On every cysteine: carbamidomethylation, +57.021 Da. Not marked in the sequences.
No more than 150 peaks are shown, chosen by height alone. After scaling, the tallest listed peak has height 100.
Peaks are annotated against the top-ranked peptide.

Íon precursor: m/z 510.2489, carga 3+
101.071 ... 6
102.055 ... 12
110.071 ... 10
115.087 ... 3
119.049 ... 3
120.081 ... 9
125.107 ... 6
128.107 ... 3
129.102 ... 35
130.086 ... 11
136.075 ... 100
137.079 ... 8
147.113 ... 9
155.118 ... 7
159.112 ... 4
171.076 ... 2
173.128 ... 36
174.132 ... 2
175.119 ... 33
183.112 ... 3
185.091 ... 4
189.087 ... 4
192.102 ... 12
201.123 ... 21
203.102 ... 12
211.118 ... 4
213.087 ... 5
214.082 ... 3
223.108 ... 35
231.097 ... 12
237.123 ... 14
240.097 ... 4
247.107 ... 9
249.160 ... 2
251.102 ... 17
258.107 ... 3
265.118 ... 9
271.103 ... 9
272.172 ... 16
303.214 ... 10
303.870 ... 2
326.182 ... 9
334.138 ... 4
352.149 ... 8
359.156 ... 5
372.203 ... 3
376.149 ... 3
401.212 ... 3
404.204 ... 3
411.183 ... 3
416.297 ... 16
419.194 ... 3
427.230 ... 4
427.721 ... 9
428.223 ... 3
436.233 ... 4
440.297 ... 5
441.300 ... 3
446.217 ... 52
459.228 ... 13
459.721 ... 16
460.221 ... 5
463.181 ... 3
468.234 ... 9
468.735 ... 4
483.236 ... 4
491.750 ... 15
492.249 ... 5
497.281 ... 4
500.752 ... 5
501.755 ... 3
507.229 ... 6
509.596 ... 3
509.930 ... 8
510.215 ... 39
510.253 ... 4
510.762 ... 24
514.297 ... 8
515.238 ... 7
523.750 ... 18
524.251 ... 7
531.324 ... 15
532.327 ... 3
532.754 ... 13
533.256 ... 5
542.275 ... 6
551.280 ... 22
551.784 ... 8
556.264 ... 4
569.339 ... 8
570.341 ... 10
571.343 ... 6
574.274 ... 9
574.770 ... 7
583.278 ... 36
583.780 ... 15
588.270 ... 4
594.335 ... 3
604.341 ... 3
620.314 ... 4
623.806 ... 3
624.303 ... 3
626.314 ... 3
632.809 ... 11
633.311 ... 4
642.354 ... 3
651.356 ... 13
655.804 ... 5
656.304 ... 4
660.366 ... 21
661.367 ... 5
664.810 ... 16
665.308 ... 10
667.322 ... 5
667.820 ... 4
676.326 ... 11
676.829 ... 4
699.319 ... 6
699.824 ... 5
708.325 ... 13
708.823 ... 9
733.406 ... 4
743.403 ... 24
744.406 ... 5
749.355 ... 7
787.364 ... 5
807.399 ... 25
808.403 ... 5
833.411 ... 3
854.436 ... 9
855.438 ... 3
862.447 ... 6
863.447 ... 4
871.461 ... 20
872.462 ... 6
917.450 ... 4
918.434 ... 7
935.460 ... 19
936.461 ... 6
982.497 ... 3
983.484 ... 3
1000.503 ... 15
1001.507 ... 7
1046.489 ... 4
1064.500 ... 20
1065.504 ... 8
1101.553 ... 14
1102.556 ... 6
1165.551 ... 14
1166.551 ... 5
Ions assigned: 175.119: y1 +R; 303.214: y2 +K; 416.297: y3 +L; 531.324: y4 +D; 660.366: y5 +E; 807.399: y6 +M(+15.99); 404.204: y6(2+); 935.460: y7 +Q; 468.234: y7(2+); 1064.500: y8 +Q(+0.98); 532.754: y8(2+); 1165.551: y9 +T; 583.278: y9(2+); 664.810: y10(2+) +Y; 708.325: y11(2+) +S; 201.123: b2 +LS; 514.297: y4-NH3; 642.354: y5-H2O; 743.403: y6-CH4SO; 372.203: y6-CH4SO(2+); 871.461: y7-CH4SO; 917.450: y7-H2O; 918.434: y7-NH3; 436.233: y7-CH4SO(2+); 459.228: y7-H2O(2+); 459.721: y7-NH3(2+); 1000.503: y8-CH4SO; 1046.489: y8-H2O; 500.752: y8-CH4SO(2+); 523.750: y8-H2O(2+); 1101.553: y9-CH4SO; 551.280: y9-CH4SO(2+); 574.274: y9-H2O(2+); 632.809: y10-CH4SO(2+); 655.804: y10-H2O(2+); 676.326: y11-CH4SO(2+); 699.319: y11-H2O(2+); 183.112: b2-H2O; 173.128: a2; 203.102: int. TQ(+0.98)-CO; 213.087: int. TQ(+0.98)-H2O; 223.108: int. SY-CO; 231.097: int. TQ(+0.98); 237.123: int. YT-CO; 247.107: int. YT-H2O; 251.102: int. SY; 258.107: int. Q(+0.98)Q; 265.118: int. YT; 334.138: int. SYT-H2O; 352.149: int. SYT; 359.156: int. TQ(+0.98)Q; 101.071: imm(Q); 102.055: imm(E); 136.075: imm(Y); 137.079: imm(Y) isotope; 174.132: a2 isotope; 460.221: y7-NH3(2+) isotope; 468.735: y7(2+) isotope; 524.251: y8-H2O(2+) isotope; 532.327: y4 isotope; 533.256: y8(2+) isotope; 551.784: y9-CH4SO(2+) isotope; 574.770: y9-H2O(2+) isotope; 583.780: y9(2+) isotope; 633.311: y10-CH4SO(2+) isotope; 656.304: y10-H2O(2+) isotope; 661.367: y5 isotope; 665.308: y10(2+) isotope; 676.829: y11-CH4SO(2+) isotope; 699.824: y11-H2O(2+) isotope; 708.823: y11(2+) isotope; 744.406: y6-CH4SO isotope; 808.403: y6 isotope; 872.462: y7-CH4SO isotope; 936.461: y7 isotope; 1001.507: y8-CH4SO isotope; 1065.504: y8 isotope; 1102.556: y9-CH4SO isotope; 1166.551: y9 isotope
Best match: LSYTQ(+0.98)QM(+15.99)EDLKR, probability 99%
Modified residues: deamidation on Q5 and oxidation on M7
Calculated mass: 1527.7239 Da
Backbone bonds with an ion: 11 of 11
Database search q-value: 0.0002
Protein: Myosin-6 (MYH6, P13533)
Order not shown by the fragments: none

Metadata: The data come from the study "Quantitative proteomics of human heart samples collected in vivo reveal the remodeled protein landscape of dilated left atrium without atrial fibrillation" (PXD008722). Species of origin: Homo sapiens. Conditions of this sample: material: right atrium biopsy; clinical group: mitral valve regurgitation; fraction: 4. Proteins were proteolysed with trypsin. Precursors were fragmented using HCD; instrument: Q Exactive.